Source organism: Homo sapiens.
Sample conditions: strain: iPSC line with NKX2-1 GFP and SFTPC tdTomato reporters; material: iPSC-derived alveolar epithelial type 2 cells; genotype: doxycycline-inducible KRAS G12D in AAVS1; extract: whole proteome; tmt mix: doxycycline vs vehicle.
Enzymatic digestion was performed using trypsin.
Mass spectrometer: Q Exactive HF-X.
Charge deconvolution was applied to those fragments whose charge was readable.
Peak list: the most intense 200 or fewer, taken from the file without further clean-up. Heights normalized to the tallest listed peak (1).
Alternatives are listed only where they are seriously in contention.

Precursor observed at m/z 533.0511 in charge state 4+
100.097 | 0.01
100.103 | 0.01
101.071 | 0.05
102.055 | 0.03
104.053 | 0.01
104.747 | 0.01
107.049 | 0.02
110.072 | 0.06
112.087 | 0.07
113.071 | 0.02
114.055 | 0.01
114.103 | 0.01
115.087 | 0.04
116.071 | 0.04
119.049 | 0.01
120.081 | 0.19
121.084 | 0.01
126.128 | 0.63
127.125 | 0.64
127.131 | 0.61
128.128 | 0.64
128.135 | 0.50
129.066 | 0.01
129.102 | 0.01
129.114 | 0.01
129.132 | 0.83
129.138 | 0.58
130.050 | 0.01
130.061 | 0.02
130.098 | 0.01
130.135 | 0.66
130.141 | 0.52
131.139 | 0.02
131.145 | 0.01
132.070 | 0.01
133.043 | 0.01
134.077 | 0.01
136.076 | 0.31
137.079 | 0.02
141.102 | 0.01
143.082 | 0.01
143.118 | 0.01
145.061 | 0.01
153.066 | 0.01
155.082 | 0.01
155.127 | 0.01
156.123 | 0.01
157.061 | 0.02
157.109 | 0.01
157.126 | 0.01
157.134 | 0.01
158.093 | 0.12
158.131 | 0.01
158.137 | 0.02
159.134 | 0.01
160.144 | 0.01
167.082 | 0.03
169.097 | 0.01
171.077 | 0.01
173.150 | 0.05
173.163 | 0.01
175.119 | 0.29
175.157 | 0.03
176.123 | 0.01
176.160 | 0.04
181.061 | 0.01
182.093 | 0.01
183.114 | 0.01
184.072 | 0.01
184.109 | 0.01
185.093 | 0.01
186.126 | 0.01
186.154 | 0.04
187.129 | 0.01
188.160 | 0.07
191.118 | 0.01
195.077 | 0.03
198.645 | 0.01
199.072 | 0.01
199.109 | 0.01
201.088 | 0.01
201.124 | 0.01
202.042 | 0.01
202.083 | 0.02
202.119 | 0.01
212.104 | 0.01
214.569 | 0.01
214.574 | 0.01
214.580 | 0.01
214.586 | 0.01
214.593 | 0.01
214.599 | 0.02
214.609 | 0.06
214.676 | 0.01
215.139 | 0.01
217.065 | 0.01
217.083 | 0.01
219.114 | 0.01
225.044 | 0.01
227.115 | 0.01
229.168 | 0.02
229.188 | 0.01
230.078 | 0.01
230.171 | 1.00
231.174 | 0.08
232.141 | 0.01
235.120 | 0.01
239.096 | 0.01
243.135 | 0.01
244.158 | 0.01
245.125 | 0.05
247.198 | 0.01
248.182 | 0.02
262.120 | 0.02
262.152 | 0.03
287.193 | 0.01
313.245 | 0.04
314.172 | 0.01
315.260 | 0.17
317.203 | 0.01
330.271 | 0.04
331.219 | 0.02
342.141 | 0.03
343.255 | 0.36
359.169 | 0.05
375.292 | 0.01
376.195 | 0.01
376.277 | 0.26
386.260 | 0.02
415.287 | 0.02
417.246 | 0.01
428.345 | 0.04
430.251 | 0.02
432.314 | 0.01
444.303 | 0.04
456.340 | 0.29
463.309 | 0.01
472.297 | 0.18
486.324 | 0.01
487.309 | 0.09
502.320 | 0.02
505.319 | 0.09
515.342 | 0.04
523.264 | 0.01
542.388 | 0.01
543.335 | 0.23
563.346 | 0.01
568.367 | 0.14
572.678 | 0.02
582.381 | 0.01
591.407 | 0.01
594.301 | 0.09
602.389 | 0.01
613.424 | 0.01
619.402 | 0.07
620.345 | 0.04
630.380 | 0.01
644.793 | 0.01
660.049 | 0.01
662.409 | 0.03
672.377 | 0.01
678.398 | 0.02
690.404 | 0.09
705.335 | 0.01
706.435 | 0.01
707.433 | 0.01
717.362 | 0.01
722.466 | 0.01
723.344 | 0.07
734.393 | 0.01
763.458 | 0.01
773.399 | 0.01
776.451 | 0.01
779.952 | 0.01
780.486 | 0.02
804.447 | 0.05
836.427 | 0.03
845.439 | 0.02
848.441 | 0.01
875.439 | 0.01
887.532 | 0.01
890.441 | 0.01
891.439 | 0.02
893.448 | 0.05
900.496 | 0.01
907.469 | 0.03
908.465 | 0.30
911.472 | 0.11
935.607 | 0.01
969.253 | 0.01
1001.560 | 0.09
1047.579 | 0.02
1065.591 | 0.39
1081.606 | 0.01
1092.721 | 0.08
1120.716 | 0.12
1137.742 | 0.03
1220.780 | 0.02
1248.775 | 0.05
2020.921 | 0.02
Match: (+229.16)-LIYSGK(+229.16)QM(+15.99)NDEK(+229.16) 0.99
Molecular formula: C85[13C]12H160N19[15N]3O28S | Monoisotopic mass: 2128.1807 Da | From protein: Ubiquitin-like protein NEDD8 (NEDD8, Q15843) | Organism: Homo sapiens | Neutral mass: 2128.175 Da | Order not shown by the fragments: none
Fragment matches: {"101.071": "imm. Q", "102.055": "imm. E", "104.053": "imm. M", "126.128": "tag reporter", "127.125": "tag reporter", "127.131": "tag reporter", "128.128": "tag reporter", "128.135": "tag reporter", "129.132": "tag reporter", "129.138": "tag reporter", "130.135": "tag reporter", "130.141": "tag reporter", "131.139": "tag reporter", "131.145": "tag reporter", "136.076": "imm. Y", "137.079": "imm. Y M+1", "230.171": "tag ion", "231.174": "tag ion M+1", "244.158": "y2-H2O++", "315.260": "a1", "343.255": "b1", "376.277": "y1", "428.345": "a2", "456.340": "b2", "487.309": "y2-H2O", "502.320": "internal SGK(+229.16)", "505.319": "y2", "591.407": "a3", "619.402": "b3", "620.345": "y3", "630.380": "internal SGK(+229.16)Q", "706.435": "b4", "717.362": "y4-NH3", "734.393": "y4", "763.458": "b5", "1092.721": "a6", "1120.716": "b6", "1220.780": "a7", "1248.775": "b7"}